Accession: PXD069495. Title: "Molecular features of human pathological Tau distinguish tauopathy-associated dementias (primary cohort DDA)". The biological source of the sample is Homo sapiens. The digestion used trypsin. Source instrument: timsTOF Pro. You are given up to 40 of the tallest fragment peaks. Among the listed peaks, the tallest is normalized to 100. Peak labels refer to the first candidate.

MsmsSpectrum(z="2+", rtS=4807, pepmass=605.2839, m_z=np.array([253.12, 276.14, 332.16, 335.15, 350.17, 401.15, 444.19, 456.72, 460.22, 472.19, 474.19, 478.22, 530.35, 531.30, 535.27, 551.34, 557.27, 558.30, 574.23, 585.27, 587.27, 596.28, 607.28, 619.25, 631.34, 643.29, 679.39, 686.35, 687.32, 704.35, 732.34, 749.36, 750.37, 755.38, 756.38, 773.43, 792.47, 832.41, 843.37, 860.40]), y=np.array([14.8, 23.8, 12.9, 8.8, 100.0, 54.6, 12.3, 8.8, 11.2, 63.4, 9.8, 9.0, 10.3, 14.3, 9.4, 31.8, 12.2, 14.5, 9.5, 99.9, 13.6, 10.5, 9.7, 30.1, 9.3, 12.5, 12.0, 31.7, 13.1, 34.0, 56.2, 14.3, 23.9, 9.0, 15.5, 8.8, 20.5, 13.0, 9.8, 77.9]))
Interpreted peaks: y2 (253.12); y3 (350.17); y4 (478.22); b3 (401.15); b4 (472.19); b5 (585.27); b6 (732.34); b7 (860.40); y3-H2O (332.16); y4-H2O (460.22); b7-NH3 (843.37); a4 (444.19); a5 (557.27); a6 (704.35); a7 (832.41); p-H2O^2 (596.28); int(FQ) (276.14); int(PEAIF) (558.30)
Candidate peptides: {"C[Propionamide]PEAIFQPSF": "tentative", "C[Propionamide]PEALFQPSF": "tentative"}
Neutral mass: 1208.553 Da